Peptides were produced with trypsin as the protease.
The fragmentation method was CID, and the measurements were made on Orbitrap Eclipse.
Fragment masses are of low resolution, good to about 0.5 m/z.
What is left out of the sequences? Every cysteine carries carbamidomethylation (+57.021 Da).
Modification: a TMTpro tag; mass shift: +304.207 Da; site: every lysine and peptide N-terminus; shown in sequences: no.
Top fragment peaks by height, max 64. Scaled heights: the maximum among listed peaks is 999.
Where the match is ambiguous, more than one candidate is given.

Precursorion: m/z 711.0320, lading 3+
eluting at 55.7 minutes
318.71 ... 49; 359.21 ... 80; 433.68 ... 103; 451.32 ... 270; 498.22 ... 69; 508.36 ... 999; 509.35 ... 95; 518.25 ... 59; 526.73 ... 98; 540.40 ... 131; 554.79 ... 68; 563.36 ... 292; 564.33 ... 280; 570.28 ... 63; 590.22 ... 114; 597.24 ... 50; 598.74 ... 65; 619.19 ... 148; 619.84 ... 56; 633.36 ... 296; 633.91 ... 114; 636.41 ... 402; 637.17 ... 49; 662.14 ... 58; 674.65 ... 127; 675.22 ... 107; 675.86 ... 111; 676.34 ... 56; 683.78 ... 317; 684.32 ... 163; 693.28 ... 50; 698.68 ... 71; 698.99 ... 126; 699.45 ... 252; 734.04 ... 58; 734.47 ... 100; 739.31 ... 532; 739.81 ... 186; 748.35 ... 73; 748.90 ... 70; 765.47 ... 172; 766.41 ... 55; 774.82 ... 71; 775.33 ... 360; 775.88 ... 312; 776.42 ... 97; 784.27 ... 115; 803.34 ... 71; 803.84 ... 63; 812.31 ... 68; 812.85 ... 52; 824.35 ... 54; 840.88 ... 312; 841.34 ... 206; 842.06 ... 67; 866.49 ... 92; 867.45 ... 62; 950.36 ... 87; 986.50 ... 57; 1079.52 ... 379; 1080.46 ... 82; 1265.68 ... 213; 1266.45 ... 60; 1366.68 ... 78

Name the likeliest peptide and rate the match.
TAEGATDEWTEQGK
ID confidence: 99%
Alternatives: none

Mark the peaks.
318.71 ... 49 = y3++; 359.21 ... 80 = unassigned; 433.68 ... 103 = y5++; 451.32 ... 270 = y1+; 498.22 ... 69 = unassigned; 508.36 ... 999 = y2+; 509.35 ... 95 = y2+ isotope; 518.25 ... 59 = unassigned; 526.73 ... 98 = y6++; 540.40 ... 131 = b8++; 554.79 ... 68 = unassigned; 563.36 ... 292 = unassigned; 564.33 ... 280 = unassigned; 570.28 ... 63 = unassigned; 590.22 ... 114 = unassigned; 597.24 ... 50 = unassigned; 598.74 ... 65 = unassigned; 619.19 ... 148 = unassigned; 619.84 ... 56 = unassigned; 633.36 ... 296 = b9++; 633.91 ... 114 = unassigned; 636.41 ... 402 = y3+; 637.17 ... 49 = unassigned; 662.14 ... 58 = unassigned; 674.65 ... 127 = unassigned; 675.22 ... 107 = unassigned; 675.86 ... 111 = unassigned; 676.34 ... 56 = unassigned; 683.78 ... 317 = b10++; 684.32 ... 163 = unassigned; 693.28 ... 50 = unassigned; 698.68 ... 71 = unassigned; 698.99 ... 126 = unassigned; 699.45 ... 252 = y9++; 734.04 ... 58 = unassigned; 734.47 ... 100 = b5+; 739.31 ... 532 = b11-H2O++; 739.81 ... 186 = unassigned; 748.35 ... 73 = unassigned; 748.90 ... 70 = unassigned; 765.47 ... 172 = y4+; 766.41 ... 55 = y4+ isotope; 774.82 ... 71 = unassigned; 775.33 ... 360 = unassigned; 775.88 ... 312 = unassigned; 776.42 ... 97 = unassigned; 784.27 ... 115 = unassigned; 803.34 ... 71 = b12-H2O++; 803.84 ... 63 = unassigned; 812.31 ... 68 = b12++; 812.85 ... 52 = unassigned; 824.35 ... 54 = unassigned; 840.88 ... 312 = b13++; 841.34 ... 206 = unassigned; 842.06 ... 67 = unassigned; 866.49 ... 92 = y5+; 867.45 ... 62 = y5+ isotope; 950.36 ... 87 = b7+; 986.50 ... 57 = unassigned; 1079.52 ... 379 = b8+; 1080.46 ... 82 = b8+ isotope; 1265.68 ... 213 = b9+; 1266.45 ... 60 = unassigned; 1366.68 ... 78 = b10+

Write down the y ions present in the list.
y1, y2, y3, y4, y5, y6 and y9.